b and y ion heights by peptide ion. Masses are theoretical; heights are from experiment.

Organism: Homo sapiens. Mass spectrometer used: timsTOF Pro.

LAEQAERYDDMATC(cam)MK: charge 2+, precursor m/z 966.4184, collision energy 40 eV
642.309 999 b6
741.309 375 y6
1076.501 250 b9
1191.528 612 b10
1290.528 487 y10
1322.568 112 b11
1393.605 350 b12

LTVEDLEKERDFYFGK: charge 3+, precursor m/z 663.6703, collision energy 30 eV
215.139 370 b2
351.203 555 y3
466.735 540 y7++
514.266 614 y4
558.277 370 b5
595.304 385 y9++
659.825 414 y10++
661.334 562 y5
664.838 503 b11++
671.361 207 b6
716.367 503 y11++
773.880 459 y12++
838.402 466 y13++
887.936 880 y14++
932.462 333 y7
938.460 999 y15++

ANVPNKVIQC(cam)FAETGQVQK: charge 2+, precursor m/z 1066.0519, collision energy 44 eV
660.367 999 y6
860.447 152 y8
1007.516 152 y9
1271.656 660 b11
1295.605 356 y11
1342.694 305 b12

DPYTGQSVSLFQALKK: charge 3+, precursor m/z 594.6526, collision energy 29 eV
275.208 696 y2
376.150 636 b3
388.292 494 y3
424.274 888 y7++
459.329 717 y4
467.790 555 y8++
477.198 636 b4
517.324 616 y9++
534.219 414 b5
560.840 616 y10++
587.388 999 y5
653.380 363 y12++
662.278 515 b6
703.904 807 y13++
734.456 494 y6
749.310 141 b7
785.435 868 y14++
847.540 646 y7
848.378 414 b8
934.572 565 y8
1033.641 282 y9
1120.672 282 y10

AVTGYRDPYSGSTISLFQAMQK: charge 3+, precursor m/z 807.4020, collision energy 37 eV
272.160 767 b3
275.171 767 y2
382.190 901 b7++
406.212 597 y3
477.249 341 y4
512.248 597 b9++
555.764 901 b10++
584.275 646 b11++
605.308 439 y5
648.346 792 b6
678.315 707 b13++
752.376 792 y6
763.373 390 b7
778.373 779 b15++
860.426 110 b8
865.460 512 y7
952.492 999 y8
964.980 767 y17++
972.479 256 b18++
1023.489 560 b9
1065.576 402 y9
1110.521 451 b10
1125.547 110 y20++
1166.624 500 y10
1167.543 366 b11
1253.656 366 y11
1254.575 110 b12
1310.677 317 y12
1355.623 110 b13
1397.709 536 y13
1468.707 305 b14
1657.825 621 y15